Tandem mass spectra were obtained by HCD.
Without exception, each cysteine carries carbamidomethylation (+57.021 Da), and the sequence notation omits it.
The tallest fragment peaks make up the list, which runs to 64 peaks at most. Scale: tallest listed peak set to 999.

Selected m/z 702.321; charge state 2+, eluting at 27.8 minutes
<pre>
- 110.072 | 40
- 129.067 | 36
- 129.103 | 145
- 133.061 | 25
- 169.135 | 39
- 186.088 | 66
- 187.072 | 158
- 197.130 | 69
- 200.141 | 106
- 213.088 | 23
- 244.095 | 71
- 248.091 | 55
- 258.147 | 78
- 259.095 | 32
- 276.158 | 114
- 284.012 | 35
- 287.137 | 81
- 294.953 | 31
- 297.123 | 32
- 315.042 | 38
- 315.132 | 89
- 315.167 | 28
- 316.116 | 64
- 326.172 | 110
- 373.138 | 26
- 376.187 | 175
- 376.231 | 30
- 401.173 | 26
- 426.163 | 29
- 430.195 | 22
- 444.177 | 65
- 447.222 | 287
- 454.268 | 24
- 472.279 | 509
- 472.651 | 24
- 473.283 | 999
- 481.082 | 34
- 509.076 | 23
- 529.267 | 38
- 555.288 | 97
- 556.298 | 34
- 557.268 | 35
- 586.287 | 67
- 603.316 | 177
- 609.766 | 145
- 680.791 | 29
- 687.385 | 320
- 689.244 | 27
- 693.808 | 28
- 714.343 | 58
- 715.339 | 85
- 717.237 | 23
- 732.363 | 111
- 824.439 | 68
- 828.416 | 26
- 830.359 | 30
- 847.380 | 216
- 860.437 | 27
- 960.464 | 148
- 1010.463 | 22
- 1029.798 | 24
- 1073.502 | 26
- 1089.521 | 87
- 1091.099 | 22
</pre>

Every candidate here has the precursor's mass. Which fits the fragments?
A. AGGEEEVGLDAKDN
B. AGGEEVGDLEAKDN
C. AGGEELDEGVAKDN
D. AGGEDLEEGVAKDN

C
Looking at matched b and y ions, we get 11 for A, 10 for B, 13 for C and 10 for D.

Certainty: 99%
Assigned peaks: {"129.067": "b(2)", "133.061": "y(1)", "186.088": "b(3)", "244.095": "internal GGE", "248.091": "y(2)", "287.137": "a(4)", "297.123": "b(4)-H2O", "315.132": "b(4)", "315.167": "internal AKD", "316.116": "internal GEE", "373.138": "internal GGEE", "376.187": "y(3)", "401.173": "internal DEGV", "426.163": "b(5)-H2O", "430.195": "y(4)-NH3", "444.177": "b(5)", "447.222": "y(4)", "529.267": "y(5)-NH3", "557.268": "b(6)", "586.287": "y(6)-NH3", "603.316": "y(6)", "693.808": "precursor-NH3++", "714.343": "y(7)-H2O", "715.339": "y(7)-NH3", "732.363": "y(7)", "830.359": "y(8)-NH3", "847.380": "y(8)", "960.464": "y(9)", "1010.463": "b(11)-H2O", "1089.521": "y(10)"}